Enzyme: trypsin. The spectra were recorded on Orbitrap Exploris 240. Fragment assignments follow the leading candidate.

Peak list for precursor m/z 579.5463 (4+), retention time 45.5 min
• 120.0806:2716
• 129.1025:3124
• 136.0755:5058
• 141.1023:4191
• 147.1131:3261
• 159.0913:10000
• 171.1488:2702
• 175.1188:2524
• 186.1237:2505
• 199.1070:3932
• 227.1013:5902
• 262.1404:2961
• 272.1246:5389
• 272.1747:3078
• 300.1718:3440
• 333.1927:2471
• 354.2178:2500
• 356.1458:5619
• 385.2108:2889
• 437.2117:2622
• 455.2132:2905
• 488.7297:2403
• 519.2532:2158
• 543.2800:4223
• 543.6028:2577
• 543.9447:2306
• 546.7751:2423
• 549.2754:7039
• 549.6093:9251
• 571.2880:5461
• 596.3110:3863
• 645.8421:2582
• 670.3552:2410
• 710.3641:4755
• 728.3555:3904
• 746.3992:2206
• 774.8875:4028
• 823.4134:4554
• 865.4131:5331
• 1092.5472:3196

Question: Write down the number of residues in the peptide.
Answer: Length: 20 residues.

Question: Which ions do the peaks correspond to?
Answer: 129.1025 -> y1-H2O | 147.1131 -> y1 | 159.0913 -> Imm-W | 199.1070 -> internal PE-CO | 227.1013 -> internal PE | 262.1404 -> y2 | 272.1246 -> internal VDG | 272.1747 -> a2 | 300.1718 -> b2 | 356.1458 -> internal PEE | 455.2132 -> internal VPEE | 488.7297 -> y8-NH3 2+ | 546.7751 -> y9 2+ | 549.2754 -> y14 3+ | 549.6093 -> y14 3+ 13C | 571.2880 -> b5 | 596.3110 -> y10 2+ | 645.8421 -> y11 2+ | 670.3552 -> b6 | 710.3641 -> y12 2+ | 728.3555 -> y6 | 774.8875 -> y13 2+ | 823.4134 -> y14 2+ | 865.4131 -> y7 | 1092.5472 -> y9

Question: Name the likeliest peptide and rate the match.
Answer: {"LWVDGVPEEVVVQHSELHDK": "confident"}

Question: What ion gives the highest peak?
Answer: The identity of the m/z 159.0913 peak is Imm-W: the immonium ion of tryptophan.